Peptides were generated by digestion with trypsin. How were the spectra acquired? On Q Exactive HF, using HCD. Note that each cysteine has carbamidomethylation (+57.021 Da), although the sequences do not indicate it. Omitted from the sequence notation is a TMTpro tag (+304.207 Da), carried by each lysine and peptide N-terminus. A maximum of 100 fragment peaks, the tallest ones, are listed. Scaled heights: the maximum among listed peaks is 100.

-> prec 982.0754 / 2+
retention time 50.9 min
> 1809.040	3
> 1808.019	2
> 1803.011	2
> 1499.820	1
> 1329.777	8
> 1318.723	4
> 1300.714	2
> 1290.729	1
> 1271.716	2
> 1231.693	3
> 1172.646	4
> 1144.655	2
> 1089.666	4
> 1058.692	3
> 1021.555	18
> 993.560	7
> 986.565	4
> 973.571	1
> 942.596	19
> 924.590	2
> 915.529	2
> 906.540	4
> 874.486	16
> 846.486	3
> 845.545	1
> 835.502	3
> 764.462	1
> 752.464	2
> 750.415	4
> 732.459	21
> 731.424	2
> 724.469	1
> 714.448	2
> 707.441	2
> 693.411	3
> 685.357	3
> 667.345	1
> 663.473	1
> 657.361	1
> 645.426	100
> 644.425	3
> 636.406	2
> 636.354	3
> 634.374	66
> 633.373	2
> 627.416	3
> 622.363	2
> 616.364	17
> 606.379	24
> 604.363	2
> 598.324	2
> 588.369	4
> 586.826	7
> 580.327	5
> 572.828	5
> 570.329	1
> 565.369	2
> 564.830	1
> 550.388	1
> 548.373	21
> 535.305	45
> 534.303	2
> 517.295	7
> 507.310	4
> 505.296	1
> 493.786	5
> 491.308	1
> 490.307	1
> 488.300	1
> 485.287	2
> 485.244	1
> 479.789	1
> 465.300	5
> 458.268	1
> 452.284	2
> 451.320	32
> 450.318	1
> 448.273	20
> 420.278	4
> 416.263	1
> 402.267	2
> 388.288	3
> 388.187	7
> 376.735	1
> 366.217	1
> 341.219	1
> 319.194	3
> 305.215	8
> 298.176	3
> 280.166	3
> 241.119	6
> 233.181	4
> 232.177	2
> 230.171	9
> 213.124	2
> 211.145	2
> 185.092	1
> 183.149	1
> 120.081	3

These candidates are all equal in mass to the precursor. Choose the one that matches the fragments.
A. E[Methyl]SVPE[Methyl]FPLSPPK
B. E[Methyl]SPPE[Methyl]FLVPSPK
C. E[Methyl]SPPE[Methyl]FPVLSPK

Candidate A: E[Methyl]SVPE[Methyl]FPLSPPK.

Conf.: high, 90%
Peak annotations: y3 645.426; b3 634.374; b2 535.305; y1 451.320; a3 606.379; y2 548.373; y4 732.459; b1 448.273; y6 942.596; b6 1021.555; b3-H2O 616.364; b5 874.486; y9 1329.777; cleaved tag 305.215; a6 993.560; b2-H2O 517.295; internal PE[Methyl]F 388.187; internal PE[Methyl] 241.119; b9 1318.723; y7 1089.666; a1 420.278; a2 507.310; internal PE[Methyl]FPLS 685.357; internal PLS 298.176; b8 1231.693; internal PLS-H2O 280.166; a5 846.486; imm F 120.081; y3-H2O 627.416; y4-H2O 714.448; internal PE[Methyl]-CO 213.124; b4 731.424; internal PL 211.145; internal PE[Methyl]FPL 598.324; y6-H2O 924.590; b9-H2O 1300.714; internal SP 185.092; y5 845.545; internal PL-CO 183.149; parent-NH3 2+ 973.571; a9 1290.729